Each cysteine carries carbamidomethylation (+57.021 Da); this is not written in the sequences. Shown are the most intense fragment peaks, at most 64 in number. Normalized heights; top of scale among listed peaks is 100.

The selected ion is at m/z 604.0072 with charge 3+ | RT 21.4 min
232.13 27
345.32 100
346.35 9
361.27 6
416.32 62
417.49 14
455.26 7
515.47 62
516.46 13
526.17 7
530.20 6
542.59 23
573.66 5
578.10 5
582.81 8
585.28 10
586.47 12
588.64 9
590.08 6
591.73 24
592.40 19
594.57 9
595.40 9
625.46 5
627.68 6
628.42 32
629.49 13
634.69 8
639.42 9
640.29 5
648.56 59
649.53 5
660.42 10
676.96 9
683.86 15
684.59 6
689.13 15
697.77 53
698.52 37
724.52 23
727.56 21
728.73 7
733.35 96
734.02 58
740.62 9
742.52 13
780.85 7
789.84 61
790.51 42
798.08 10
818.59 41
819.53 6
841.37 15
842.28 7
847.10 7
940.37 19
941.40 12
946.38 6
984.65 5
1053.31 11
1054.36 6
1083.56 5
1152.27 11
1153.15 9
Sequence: GGKPESLDAEVVLVAIGR, 99%
Molecular formula: C79H136N22O26; Monoisotopic mass: 1808.9996 Da; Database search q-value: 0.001; Observed mass: 1809.000 Da; Stretches of unproven order: G2-E10
Peak annotations: 232.13 [y2]; 345.32 [y3]; 416.32 [y4]; 515.47 [y5]; 628.42 [y6]; 727.56 [y7]; 585.28 [y17(3+)]; 984.65 [b10]; 1083.56 [b11]; 542.59 [b11(2+)]; 591.73 [b12(2+)]; 648.56 [b13(2+)]; 697.77 [b14(2+)]; 733.35 [b15(2+)]; 789.84 [b16(2+)]; 818.59 [b17(2+)]; 582.81 [b12-18(2+)]; 639.42 [b13-18(2+)]; 689.13 [b14-18(2+)]; 724.52 [b15-18(2+)]; 417.49 [y4 13C]; 516.46 [y5 13C]; 629.49 [y6 13C]; 728.73 [y7 13C]

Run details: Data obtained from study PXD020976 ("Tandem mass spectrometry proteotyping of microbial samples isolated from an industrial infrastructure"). Protease used: trypsin. The mass spectrometer used for acquisition was LTQ Orbitrap. Fragment m/z values are accurate only to about 0.5.